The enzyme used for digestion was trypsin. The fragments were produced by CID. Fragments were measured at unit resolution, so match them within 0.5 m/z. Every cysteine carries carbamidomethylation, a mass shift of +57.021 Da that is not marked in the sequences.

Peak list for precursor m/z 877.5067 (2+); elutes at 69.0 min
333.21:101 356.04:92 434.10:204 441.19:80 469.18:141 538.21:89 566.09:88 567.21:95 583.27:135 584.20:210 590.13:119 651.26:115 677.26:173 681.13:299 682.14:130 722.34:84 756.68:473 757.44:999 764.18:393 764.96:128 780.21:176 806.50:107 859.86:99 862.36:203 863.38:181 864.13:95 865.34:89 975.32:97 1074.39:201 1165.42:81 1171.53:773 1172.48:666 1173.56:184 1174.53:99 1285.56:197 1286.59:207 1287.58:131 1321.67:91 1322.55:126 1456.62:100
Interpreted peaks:
333.21 → y3+ +VSK
1074.39 → y10+
538.21 → y10++
1171.53 → y11+ +P
1285.56 → y12+ +N
764.18 → y15++ +AGL
356.04 → b4+
469.18 → b5+ +L
583.27 → b6+ +N
1322.55 → b13+
566.09 → b6-NH3+
441.19 → a5+
1172.48 → y11+ isotope
Rank 1: NIAGLNPETTLVVVVSK (strong, 90%)
Mods: none | Formula: C78H136N20O25 | Theoretical neutral mass: 1752.9985 Da | Error: +0.2 ppm | Precursor neutral mass: 1752.999 Da | Stretches of unproven order: N1-I2, A3-G4, E8-V13, V15-K17